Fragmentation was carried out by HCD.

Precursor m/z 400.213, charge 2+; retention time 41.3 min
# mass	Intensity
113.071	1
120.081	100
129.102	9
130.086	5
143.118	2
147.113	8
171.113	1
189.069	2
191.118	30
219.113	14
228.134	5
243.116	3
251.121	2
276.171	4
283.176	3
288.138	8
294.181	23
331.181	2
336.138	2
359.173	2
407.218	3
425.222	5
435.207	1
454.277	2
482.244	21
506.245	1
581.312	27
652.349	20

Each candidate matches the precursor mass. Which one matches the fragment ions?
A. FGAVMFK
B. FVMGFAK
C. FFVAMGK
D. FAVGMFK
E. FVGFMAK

Option D. Tally of matched b and y ions: 5 for A, 3 for B, 2 for C, 8 for D and 2 for E.

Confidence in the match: high, 99%
What each peak is: 147.113 [y1], 294.181 [y2], 425.222 [y3], 482.244 [y4], 581.312 [y5], 652.349 [y6], 219.113 [b2], 506.245 [b5], 129.102 [y1-18], 130.086 [y1-17], 276.171 [y2-18], 191.118 [a2], 143.118 [int(AV-28)], 171.113 [int(AV)], 189.069 [int(GM)], 228.134 [int(AVG)], 288.138 [int(VGM)], 336.138 [int(GMF)], 359.173 [int(AVGM)], 435.207 [int(VGMF)], 120.081 [imm(F)]